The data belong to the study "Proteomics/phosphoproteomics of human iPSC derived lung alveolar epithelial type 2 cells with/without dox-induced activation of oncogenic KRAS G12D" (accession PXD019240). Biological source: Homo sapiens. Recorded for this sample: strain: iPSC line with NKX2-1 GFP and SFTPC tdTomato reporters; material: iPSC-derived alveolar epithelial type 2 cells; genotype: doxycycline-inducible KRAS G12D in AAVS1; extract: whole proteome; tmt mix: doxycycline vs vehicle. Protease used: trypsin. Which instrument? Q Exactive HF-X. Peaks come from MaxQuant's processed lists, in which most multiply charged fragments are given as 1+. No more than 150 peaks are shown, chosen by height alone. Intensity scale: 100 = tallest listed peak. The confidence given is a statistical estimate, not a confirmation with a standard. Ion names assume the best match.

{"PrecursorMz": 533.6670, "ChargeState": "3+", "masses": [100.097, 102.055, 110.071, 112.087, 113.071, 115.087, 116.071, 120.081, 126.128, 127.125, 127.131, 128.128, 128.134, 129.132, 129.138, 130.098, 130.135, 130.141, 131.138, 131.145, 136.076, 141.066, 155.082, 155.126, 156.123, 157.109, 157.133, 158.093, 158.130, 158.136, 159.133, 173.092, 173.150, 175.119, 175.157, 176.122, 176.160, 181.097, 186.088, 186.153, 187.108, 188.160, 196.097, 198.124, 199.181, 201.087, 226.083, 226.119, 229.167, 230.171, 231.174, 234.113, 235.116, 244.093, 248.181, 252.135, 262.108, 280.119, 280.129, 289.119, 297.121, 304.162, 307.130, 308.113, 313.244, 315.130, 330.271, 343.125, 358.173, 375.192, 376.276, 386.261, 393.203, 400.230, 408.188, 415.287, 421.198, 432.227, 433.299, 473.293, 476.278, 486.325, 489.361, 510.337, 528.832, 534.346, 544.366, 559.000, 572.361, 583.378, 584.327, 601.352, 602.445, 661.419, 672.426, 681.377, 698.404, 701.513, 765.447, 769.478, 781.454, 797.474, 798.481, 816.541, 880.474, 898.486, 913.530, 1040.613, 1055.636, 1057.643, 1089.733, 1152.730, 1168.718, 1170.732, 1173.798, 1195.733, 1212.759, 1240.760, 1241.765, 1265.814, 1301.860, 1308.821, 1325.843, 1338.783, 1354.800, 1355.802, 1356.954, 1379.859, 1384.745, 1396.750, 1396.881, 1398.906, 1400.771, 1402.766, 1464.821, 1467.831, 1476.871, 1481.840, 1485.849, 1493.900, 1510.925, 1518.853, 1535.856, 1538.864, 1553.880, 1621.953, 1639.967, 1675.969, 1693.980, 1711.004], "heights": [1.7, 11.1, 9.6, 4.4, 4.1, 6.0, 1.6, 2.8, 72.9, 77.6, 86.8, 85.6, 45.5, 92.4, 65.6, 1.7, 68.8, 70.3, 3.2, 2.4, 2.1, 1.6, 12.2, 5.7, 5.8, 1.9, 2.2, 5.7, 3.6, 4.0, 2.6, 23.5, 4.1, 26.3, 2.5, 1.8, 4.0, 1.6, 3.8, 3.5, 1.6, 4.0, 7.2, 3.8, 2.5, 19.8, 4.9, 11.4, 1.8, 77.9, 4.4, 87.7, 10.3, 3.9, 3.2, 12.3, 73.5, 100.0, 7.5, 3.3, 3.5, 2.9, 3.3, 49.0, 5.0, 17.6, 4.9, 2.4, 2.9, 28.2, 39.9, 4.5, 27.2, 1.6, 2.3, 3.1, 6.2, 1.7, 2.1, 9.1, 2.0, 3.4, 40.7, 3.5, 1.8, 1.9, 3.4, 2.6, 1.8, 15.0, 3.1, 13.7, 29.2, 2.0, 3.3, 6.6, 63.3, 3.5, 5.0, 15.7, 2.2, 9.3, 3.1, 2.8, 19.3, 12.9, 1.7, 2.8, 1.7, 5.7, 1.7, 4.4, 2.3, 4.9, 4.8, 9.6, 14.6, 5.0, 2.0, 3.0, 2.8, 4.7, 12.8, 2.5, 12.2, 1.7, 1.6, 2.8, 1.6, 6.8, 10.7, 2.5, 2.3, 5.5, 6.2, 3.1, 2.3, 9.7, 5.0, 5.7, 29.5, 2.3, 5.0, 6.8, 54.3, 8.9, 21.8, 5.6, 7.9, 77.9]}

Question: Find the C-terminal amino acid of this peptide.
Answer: Lysine (K)

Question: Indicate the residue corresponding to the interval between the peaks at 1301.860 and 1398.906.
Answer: The gap comes to 97.046. The residue that fits is proline (P), residue mass 97.053.

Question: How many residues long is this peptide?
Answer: Peptide length = 10 residues.

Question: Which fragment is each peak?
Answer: 126.128 reporter ion, 127.125 reporter ion, 127.131 reporter ion, 128.128 reporter ion, 128.134 reporter ion, 129.132 reporter ion, 129.138 reporter ion, 130.135 reporter ion, 130.141 reporter ion, 131.138 reporter ion, 131.145 reporter ion, 173.092 a2, 201.087 b2, 230.171 tag ion, 231.174 tag ion M+1, 280.129 b3-H2O, 376.276 y1, 408.188 b4-H2O, 489.361 y2, 602.445 y3, 701.513 y4, 765.447 b5-H2O, 816.541 y5, 880.474 b6-H2O, 898.486 b6, 1173.798 y6, 1301.860 y7, 1398.906 y8

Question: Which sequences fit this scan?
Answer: [Acetyl]-GTPQK[TMT6plex]DVIIK[TMT6plex]
Confidence: 0.99
Next best: none in contention

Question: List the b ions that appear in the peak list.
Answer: b2 and b6.

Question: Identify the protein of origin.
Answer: Geranylgeranyl transferase type-2 subunit beta (RABGGTB, P53611), residues 2 to 11.

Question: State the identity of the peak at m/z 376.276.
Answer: m/z 376.276: y1, the last residue (K), charge 1+.